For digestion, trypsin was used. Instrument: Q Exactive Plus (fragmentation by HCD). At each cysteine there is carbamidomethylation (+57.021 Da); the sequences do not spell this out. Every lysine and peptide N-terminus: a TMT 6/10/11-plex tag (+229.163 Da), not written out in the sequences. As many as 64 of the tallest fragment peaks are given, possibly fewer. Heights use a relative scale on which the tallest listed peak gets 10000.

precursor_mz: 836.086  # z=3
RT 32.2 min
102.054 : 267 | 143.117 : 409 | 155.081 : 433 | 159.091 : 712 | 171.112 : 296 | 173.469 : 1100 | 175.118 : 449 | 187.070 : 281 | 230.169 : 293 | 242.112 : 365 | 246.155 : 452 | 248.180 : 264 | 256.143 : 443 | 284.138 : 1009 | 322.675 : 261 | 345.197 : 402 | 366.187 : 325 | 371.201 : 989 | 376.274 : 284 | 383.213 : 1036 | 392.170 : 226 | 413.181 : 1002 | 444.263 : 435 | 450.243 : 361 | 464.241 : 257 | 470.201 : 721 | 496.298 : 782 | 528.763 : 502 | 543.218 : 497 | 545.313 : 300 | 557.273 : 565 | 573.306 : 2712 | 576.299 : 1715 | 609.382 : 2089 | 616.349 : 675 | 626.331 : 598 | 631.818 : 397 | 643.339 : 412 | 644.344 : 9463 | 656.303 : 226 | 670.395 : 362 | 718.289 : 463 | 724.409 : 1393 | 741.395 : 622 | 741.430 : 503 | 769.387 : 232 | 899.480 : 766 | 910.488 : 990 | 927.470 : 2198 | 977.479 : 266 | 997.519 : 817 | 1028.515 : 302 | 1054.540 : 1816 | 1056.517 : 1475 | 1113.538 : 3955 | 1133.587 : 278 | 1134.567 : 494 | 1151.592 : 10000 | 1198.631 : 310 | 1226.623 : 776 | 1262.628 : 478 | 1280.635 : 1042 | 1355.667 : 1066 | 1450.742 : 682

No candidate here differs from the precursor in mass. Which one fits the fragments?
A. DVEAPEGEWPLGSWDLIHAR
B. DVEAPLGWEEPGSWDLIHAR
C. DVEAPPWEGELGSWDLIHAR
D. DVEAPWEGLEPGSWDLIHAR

Chosen: D (DVEAPWEGLEPGSWDLIHAR). Compare the matched b and y ions: 17 for A, 19 for B, 14 for C and 23 for D.

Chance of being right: 0.99
Ion assignments: y10 at 1151.592, b4 at 644.344, b8 at 1113.538, b3 at 573.306, b6 at 927.470, y5 at 609.382, y9 at 1054.540, y10^2 at 576.299, b7 at 1056.517, y6 at 724.409, b10 at 1355.667, y11 at 1280.635, y3 at 383.213, int. PW at 284.138, int. PWE at 413.181, y7 at 910.488, y8 at 997.519, y4 at 496.298, b9 at 1226.623, a6 at 899.480, int. PWEG at 470.201, imm W at 159.091, y13 at 1450.742, a4 at 616.349, b5 at 741.395, b4-H2O at 626.331, int. PGSWD at 543.218, y10-NH3 at 1134.567, y11-H2O at 1262.628, y2 at 246.155, y1 at 175.118, int. PW-CO at 256.143, b2 at 444.263, int. PG at 155.081, int. GL-CO at 143.117, b1 at 345.197, y11-H2O^2 at 631.818, int. PGS at 242.112, y3-NH3 at 366.187, a9 at 1198.631, a3 at 545.313, int. GL at 171.112, whole tag at 230.169, int. EG at 187.070, y10-H2O at 1133.587, imm E at 102.054, int. PGSWDL at 656.303